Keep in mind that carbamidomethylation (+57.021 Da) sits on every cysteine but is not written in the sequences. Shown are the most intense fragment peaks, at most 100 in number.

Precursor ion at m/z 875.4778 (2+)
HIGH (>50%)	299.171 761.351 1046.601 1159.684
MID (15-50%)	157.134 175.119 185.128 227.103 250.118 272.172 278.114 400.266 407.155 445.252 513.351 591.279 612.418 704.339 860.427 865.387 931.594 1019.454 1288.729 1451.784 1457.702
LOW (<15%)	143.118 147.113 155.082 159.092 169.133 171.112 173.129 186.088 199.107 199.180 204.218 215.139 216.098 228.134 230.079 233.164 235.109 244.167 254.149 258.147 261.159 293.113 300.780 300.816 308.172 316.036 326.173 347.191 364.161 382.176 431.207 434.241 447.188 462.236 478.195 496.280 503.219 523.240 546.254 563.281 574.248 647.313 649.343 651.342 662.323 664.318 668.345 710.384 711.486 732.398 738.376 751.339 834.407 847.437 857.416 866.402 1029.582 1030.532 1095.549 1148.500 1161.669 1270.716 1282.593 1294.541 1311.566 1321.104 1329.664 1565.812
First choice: ALNYEIN[+0.9840]GYVVIKPR
Estimated confidence: favoured
Marked peaks: 175.119 [y(1)], 272.172 [y(2)], 400.266 [y(3)], 513.351 [y(4)], 612.418 [y(5)], 711.486 [y(6)], 1046.601 [y(9)], 1159.684 [y(10)], 1288.729 [y(11)], 1451.784 [y(12)], 185.128 [b(2)], 299.171 [b(3)], 462.236 [b(4)], 591.279 [b(5)], 1029.582 [y(9)-NH3], 1270.716 [y(11)-H2O], 574.248 [b(5)-NH3], 157.134 [a(2)], 434.241 [a(4)], 563.281 [a(5)], 228.134 [LN internal], 250.118 [NY-CO internal], 278.114 [NY internal], 293.113 [YE internal], 407.155 [NYE internal]

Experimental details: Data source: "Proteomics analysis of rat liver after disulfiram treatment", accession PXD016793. The sample derives from Rattus norvegicus. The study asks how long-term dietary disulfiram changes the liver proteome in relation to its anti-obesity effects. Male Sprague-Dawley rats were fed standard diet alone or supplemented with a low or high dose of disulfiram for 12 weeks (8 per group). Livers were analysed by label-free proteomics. Sample details: strain: Sprague-Dawley; material: liver; treatment: disulfiram; dose: 100 mg/kg body weight; medium: standard diet; time: 12 weeks. The proteins had been digested by trypsin. The fragmentation method was HCD, and the measurements were made on Q Exactive.